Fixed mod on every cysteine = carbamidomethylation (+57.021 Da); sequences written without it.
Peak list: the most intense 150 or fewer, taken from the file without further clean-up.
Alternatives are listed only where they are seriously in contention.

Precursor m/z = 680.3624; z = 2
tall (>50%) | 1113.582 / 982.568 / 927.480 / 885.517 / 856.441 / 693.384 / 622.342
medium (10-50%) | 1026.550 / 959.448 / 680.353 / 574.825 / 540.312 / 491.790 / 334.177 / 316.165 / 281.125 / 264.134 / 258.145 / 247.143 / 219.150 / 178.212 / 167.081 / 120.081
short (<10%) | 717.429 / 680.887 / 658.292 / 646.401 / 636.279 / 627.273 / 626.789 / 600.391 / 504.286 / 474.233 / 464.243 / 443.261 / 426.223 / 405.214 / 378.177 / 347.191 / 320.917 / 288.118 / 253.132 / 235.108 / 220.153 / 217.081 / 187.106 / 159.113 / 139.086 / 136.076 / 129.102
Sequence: VFSVAYAPVHGGR, 99%
Mods: none
Calculated mass: 1358.7095 Da
Mass error: +0.5 ppm
Intensity explained: 59%
Backbone bonds with an ion: 7 of 12
From protein: peptidylamidoglycolate lyase (LOC113501766, A0A7E5WED5)
Location: 288-300
Order not shown by the fragments: V1-F2, P8-V9, H10-R13
What each peak is:
y4+: 426.223
y6+: 622.342
y7+: 693.384
y7++: 347.191
y8+: 856.441
y9+: 927.480
y9++: 464.243
y10+: 1026.550
y11+: 1113.582
b2+: 247.143
b3+: 334.177
b5+: 504.286
b3-H2O+: 316.165
a2+: 219.150
internal SV-CO: 159.113
internal SV: 187.106
internal FS: 235.108
internal SVA: 258.145
internal FSVA: 405.214
immonium F: 120.081
immonium Y: 136.076
a2+ isotope: 220.153

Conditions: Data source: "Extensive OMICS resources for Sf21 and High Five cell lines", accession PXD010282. The study's record names Spodoptera frugiperda and Trichoplusia ni. Recorded for this sample: strain: High Five; material: cells; extract: tryptic peptides, high pH reversed-phase prefractionated; method: MaxQuant Andromeda peak list, HCD FTMS. Enzyme: trypsin. Fragment peaks have been charge-reduced to 1+ wherever their charge could be determined.